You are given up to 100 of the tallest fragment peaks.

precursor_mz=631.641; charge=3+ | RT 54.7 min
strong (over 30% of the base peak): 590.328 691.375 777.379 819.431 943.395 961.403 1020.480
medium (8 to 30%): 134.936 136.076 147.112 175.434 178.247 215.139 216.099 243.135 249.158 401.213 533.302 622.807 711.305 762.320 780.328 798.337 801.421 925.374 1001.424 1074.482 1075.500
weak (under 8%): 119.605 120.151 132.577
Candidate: EAAHQSSSYLQTGGTLSR (very likely)
Cleavages seen: 7 of 17
Protein's organism: Caenorhabditis elegans
Observed mass: 1891.901 Da
Fragment assignments: 691.375 [y7]; 590.328 [y6]; 943.395 [b9-H2O]; 961.403 [b9]; 819.431 [y8]; 780.328 [b8-H2O]; 136.076 [imm. Y]; 1074.482 [b10]; 798.337 [b8]; 533.302 [y5]; 801.421 [y8-H2O]; 216.099 [int(QS)]; 215.139 [int(TL)]; 711.305 [b7]; 401.213 [y8-H2O^2+]

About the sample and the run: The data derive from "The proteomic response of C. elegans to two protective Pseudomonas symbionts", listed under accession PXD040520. Sample organism: Caenorhabditis elegans. Conditions of this sample: material: whole body; genotype: wild type; treatment: Escherichia coli OP50 (control); time: 12 h post L4 (young adult); medium: peptone-free medium plates. The protein sample was treated with trypsin for digestion. Fragmentation by HCD; spectra measured on Orbitrap Fusion Lumos.